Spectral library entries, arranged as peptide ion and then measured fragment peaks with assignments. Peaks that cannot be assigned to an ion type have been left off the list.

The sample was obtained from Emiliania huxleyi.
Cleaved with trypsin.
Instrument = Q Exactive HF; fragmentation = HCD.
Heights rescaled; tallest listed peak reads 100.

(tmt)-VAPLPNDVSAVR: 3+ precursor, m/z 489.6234
158.09	6	y1-NH3
175.12	22	y1
230.17	100	cleaved tag
257.16	3	y2-NH3
301.24	12	a1
327.13	9	internal-PND
329.24	19	b1
372.28	6	a2
400.28	56	b2
432.26	15	y4
497.33	7	b3
525.29	5	y10-H2O++
531.32	11	y5
582.42	9	a4
610.41	11	b4
646.35	5	y6
760.39	4	y7
Estimated confidence: high

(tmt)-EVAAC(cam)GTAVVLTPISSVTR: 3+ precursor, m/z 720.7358
133.04	16	Imm-C(cam)
158.09	6	y1-NH3
175.12	15	y1
230.17	100	cleaved tag
359.21	10	b1
458.28	22	b2
529.32	39	b3
549.30	11	y5
600.36	63	b4
759.44	21	y7
760.39	11	b5
817.41	7	b6
860.48	7	y8
900.45	11	b7-H2O
918.46	5	b7
973.57	7	y9
989.49	9	b8
Estimated confidence: high

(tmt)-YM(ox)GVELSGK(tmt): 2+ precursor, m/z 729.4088
136.08	3	Imm-Y
230.17	100	cleaved tag
358.27	8	y1-H2O
365.24	31	a1
376.28	13	y1
393.23	15	b1
433.30	11	y2
476.27	6	b2-CH4SO
520.33	11	y3
533.29	8	y8++
632.36	5	b4-CH4SO
633.41	8	y4
697.41	25	p-CH4SO++
761.40	7	b5-CH4SO
762.46	4	y5
874.49	2	b6-CH4SO
918.55	4	y7
961.52	2	b7-CH4SO
1001.58	7	y8-CH4SO
Estimated confidence: high

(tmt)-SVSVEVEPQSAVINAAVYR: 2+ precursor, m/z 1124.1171
136.08	15	Imm-Y
158.09	3	y1-NH3
159.11	4	internal-VS-CO
175.12	20	y1
187.11	4	internal-VS
226.12	18	internal-PQ
230.17	100	cleaved tag
257.12	9	internal-NAA
289.21	38	a1
295.14	10	internal-PQS-H2O
299.17	4	internal-INA
313.15	3	internal-PQS
317.20	82	b1
321.16	5	y2-NH3
338.18	4	y2
388.28	38	a2
398.26	11	b2-H2O
416.27	58	b2
437.25	3	y3
475.31	17	a3
483.26	4	internal-PQSAV
485.29	28	b3-H2O
503.30	68	b3
508.29	3	y4
574.38	19	a4
579.32	3	y5
584.36	17	b4-H2O
602.37	33	b4
693.37	3	y6
703.42	9	a5
713.41	3	b5-H2O
731.41	66	b5
802.48	3	a6
806.45	3	y7
830.48	17	b6
931.53	3	a7
959.53	34	b7
1063.59	3	y10
1288.70	14	y12
Estimated confidence: high

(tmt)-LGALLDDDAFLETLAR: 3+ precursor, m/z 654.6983
120.08	100	Imm-F
158.09	7	y1-NH3
175.12	31	y1
197.13	4	internal-TL-H2O
203.07	6	internal-DD-CO
215.14	6	internal-TL
229.12	12	internal-LD
229.13	8	y2-NH3
230.17	80	cleaved tag
231.06	16	internal-DD
243.13	6	internal-LE
246.16	15	y2
326.17	6	internal-LET-H2O
343.25	8	b1
344.18	4	internal-LET
346.09	9	internal-DDD
359.24	8	y3
400.28	16	b2
443.32	10	a3
460.29	25	y4
471.31	46	b3
556.40	9	a4
571.32	7	y5-H2O
584.40	63	b4
589.33	28	y5
669.49	4	a5
697.48	11	b5
702.41	12	y6
812.51	6	b6
849.48	8	y7
1042.56	6	b8
Estimated confidence: high